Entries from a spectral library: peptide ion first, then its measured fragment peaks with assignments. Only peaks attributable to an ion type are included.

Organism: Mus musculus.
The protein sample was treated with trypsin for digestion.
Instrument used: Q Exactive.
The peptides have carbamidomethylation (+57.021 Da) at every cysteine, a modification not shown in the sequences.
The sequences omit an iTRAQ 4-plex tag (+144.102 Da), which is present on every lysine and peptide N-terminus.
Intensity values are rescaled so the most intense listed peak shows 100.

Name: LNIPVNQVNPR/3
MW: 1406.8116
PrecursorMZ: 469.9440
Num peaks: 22
145.108 11 intact tag
158.092 6 y1-17
175.119 24 y1
243.109 9 internal NQ
255.145 21 y2-17
258.193 7 b1
272.172 22 y2
311.172 4 internal PVN
342.177 5 internal VNQ
369.188 12 y3-17
372.236 56 b2
386.214 23 y3
457.326 35 a3
485.283 24 y4
485.321 100 b3
596.315 7 y5-17
613.342 15 y5
681.443 5 b5
710.358 12 y6-17
727.385 33 y6
809.428 4 y7-17
826.454 4 y7
Estimated confidence: almost certain

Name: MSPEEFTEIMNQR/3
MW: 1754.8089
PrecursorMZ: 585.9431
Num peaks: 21
102.055 18 immonium E
120.081 100 immonium F
145.108 29 intact tag
175.119 33 y1
227.102 11 internal PE
231.097 9 internal TE
231.113 12 internal FT-18
249.123 8 internal FT
363.182 19 b2
400.193 11 y3-17
417.220 25 y3
548.261 65 y4
561.281 9 a4
589.278 36 b4
661.345 51 y5
690.325 11 a5
718.320 72 b5
790.387 37 y6
865.391 14 b6
891.435 29 y7
948.425 14 b7-18
Estimated confidence: almost certain

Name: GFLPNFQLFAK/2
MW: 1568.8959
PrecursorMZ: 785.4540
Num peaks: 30
120.081 10 immonium F
145.108 6 intact tag
174.135 7 a1
202.130 34 b1
212.103 19 internal PN
276.134 6 internal FQ
291.215 36 y1
321.205 42 a2
349.199 100 b2
359.172 16 internal PNF
362.252 36 y2
389.218 4 internal FQL
390.178 4 internal NFQ
434.289 45 a3
462.284 51 b3
487.230 19 internal PNFQ
509.321 37 y3
600.315 9 internal PNFQL
622.406 22 y4
673.381 8 b5
733.439 7 y5-17
747.383 3 internal PNFQLF
750.465 7 y5
792.454 3 a6
820.451 4 b6
897.533 9 y6
948.507 5 b7
1011.576 6 y7
1091.604 4 y8-17
1108.628 30 y8
Estimated confidence: almost certain